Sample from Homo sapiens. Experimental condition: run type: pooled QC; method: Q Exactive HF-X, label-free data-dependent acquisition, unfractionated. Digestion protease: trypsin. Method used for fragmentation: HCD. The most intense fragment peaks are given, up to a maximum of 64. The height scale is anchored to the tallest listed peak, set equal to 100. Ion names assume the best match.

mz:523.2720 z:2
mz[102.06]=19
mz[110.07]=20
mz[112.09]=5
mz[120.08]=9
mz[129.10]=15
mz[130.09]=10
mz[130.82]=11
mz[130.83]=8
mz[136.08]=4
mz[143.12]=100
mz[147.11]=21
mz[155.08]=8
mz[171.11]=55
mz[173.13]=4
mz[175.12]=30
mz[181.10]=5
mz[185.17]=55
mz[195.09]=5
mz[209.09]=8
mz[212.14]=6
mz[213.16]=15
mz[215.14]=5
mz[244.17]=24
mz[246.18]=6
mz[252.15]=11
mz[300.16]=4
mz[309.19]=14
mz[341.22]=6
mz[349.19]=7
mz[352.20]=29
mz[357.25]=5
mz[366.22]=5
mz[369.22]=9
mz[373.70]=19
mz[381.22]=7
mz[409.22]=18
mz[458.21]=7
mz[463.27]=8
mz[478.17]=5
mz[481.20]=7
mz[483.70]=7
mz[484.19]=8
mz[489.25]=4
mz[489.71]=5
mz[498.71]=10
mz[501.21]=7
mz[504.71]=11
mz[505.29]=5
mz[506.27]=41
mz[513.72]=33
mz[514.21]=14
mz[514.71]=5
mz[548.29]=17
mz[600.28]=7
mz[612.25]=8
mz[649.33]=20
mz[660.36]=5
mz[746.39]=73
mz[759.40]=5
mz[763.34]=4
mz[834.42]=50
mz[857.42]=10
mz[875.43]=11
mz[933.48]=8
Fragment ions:
| m/z | ion |
|---|---|
| 102.06 | imm E |
| 129.10 | y1-H2O+ |
| 130.09 | y1-NH3+ |
| 143.12 | a2+ |
| 147.11 | y1+ |
| 171.11 | b2+ |
| 246.18 | y2+ |
| 300.16 | b3+ |
| 373.70 | y7++ |
| 548.29 | y5+ |
| 600.28 | PTGNMV internal |
| 649.33 | y6+ |
| 746.39 | y7+ |
| 857.42 | y8-H2O+ |
| 875.43 | y8+ |
Plausible peptides:
#1 GIEPTGNMVK, probability 0.99
Bond coverage: 6 of 9; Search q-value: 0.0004; Neutral mass: 1044.529 Da; Order not shown by the fragments: G1-I2, G6-M8